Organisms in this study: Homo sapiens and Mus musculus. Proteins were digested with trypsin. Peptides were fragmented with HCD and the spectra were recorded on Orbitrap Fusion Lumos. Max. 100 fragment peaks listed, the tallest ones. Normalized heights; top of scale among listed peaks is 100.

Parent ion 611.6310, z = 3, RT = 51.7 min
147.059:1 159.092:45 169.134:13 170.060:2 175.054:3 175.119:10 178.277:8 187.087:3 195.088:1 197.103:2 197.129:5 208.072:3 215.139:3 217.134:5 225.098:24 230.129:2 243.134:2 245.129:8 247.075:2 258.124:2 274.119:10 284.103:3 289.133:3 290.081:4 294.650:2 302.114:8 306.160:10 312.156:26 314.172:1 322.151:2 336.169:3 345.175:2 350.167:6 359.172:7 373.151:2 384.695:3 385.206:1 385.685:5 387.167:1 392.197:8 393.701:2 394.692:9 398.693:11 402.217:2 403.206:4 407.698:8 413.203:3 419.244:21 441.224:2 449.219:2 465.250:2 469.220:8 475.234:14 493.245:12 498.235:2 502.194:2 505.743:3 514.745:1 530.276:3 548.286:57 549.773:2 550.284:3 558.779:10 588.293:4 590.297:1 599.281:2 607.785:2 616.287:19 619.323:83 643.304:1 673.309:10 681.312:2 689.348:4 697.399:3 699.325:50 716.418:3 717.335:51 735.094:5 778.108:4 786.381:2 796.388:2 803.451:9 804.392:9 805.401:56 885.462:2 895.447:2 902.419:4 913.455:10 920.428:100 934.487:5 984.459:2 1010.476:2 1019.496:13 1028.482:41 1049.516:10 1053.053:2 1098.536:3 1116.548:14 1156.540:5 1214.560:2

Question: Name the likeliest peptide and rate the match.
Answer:
#1 SHPFFTPVDWAELMR | 99%

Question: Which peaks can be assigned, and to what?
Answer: 175.119 = y1, 306.160 = y2, 419.244 = y3, 548.286 = y4, 619.323 = y5, 805.401 = y6, 403.206 = y6++, 920.428 = y7, 1019.496 = y8, 1116.548 = y9, 558.779 = y9++, 225.098 = b2, 322.151 = b3, 469.220 = b4, 616.287 = b5, 717.335 = b6, 359.172 = b6++, 407.698 = b7++, 913.455 = b8, 1028.482 = b9, 514.745 = b9++, 1214.560 = b10, 607.785 = b10++, 643.304 = b11++, 289.133 = y2-NH3, 402.217 = y3-NH3, 530.276 = y4-H2O, 394.692 = y6-NH3++, 902.419 = y7-H2O, 1098.536 = y9-H2O, 549.773 = y9-H2O++, 699.325 = b6-H2O, 350.167 = b6-H2O++, 398.693 = b7-H2O++, 895.447 = b8-H2O, 1010.476 = b9-H2O, 505.743 = b9-H2O++, 197.103 = a2, 441.224 = a4, 588.293 = a5, 885.462 = a8, 169.134 = internal PV-CO, 197.129 = internal PV, 215.139 = internal EL-CO, 217.134 = internal PF-CO, 230.129 = internal WA-CO, 243.134 = internal EL, 245.129 = internal PF, 258.124 = internal WA, 274.119 = internal DW-CO, 302.114 = internal DW, 312.156 = internal PVD, 314.172 = internal AEL, 373.151 = internal DWA, 387.167 = internal WAE, 392.197 = internal PFF, 413.203 = internal TPVD, 493.245 = internal PFFT, 498.235 = internal PVDW, 502.194 = internal DWAE, 590.297 = internal PFFTP, 159.092 = W immonium

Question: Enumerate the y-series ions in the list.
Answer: y1, y2, y3, y4, y5, y6, y7, y8 and y9.